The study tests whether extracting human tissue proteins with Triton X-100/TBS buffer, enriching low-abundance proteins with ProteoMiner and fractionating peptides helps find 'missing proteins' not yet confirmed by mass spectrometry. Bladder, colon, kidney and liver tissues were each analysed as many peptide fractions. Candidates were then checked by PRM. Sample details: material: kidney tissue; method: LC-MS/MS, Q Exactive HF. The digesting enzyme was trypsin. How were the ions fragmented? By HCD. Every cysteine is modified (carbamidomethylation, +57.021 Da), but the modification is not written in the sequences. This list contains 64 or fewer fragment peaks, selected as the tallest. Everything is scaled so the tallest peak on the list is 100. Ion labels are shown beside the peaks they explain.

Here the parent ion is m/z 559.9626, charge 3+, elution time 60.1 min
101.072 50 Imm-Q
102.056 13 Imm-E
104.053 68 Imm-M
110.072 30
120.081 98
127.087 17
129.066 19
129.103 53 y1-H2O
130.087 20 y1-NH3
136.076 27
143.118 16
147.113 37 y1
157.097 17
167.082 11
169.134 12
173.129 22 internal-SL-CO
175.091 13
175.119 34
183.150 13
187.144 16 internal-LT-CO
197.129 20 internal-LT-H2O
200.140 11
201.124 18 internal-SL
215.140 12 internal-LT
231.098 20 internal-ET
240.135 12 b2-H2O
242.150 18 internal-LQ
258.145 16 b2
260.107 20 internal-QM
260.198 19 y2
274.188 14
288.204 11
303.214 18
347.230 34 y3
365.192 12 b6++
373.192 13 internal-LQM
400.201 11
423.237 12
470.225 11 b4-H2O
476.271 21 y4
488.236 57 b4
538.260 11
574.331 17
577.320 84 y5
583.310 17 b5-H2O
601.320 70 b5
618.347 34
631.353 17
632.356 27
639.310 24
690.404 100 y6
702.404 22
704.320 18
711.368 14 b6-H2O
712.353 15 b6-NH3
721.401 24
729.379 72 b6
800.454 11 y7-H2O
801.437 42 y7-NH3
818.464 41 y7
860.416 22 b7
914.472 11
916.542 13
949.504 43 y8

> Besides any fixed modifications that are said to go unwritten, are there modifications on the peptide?
Modifications to report: none.

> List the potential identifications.
1. KETELQMQLTESLK (almost certain, 99%)

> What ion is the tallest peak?
Peak m/z 690.404 -> y6: the last 6 residues (LTESLK), charge 1+.

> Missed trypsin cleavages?
The sequence shows 1: after K1.